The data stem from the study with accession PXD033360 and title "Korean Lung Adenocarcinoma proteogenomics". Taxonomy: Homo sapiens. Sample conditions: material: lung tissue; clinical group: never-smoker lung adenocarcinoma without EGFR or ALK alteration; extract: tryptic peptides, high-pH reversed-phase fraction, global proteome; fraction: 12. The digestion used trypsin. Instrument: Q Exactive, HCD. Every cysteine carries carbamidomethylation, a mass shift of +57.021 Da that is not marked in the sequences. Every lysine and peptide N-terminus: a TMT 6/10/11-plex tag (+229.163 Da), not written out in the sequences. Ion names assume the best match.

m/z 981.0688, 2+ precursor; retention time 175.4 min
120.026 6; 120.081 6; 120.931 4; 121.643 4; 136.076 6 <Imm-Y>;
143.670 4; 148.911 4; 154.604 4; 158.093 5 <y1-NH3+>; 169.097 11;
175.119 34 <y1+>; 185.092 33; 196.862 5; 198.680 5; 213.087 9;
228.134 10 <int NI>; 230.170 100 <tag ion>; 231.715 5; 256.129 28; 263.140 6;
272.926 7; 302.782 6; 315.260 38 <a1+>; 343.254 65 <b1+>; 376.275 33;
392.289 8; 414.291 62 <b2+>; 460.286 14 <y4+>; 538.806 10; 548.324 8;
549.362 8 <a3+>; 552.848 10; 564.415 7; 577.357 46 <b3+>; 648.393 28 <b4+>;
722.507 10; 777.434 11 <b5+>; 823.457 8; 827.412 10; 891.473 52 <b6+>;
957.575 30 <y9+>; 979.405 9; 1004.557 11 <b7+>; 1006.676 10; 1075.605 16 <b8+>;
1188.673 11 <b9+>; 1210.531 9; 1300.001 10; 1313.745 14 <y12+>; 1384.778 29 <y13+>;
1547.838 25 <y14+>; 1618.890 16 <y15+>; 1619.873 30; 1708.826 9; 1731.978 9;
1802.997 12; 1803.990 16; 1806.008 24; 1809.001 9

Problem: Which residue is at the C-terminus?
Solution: Arginine (R).

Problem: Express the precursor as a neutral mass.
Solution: 1960.123 Da, obtained as 2 × (m/z − 1.00728).

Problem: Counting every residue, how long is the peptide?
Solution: A total of 16 residues.

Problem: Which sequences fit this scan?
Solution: LAYAENIALLAETALR
Posterior probability: 99%

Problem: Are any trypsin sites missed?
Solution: The peptide contains none.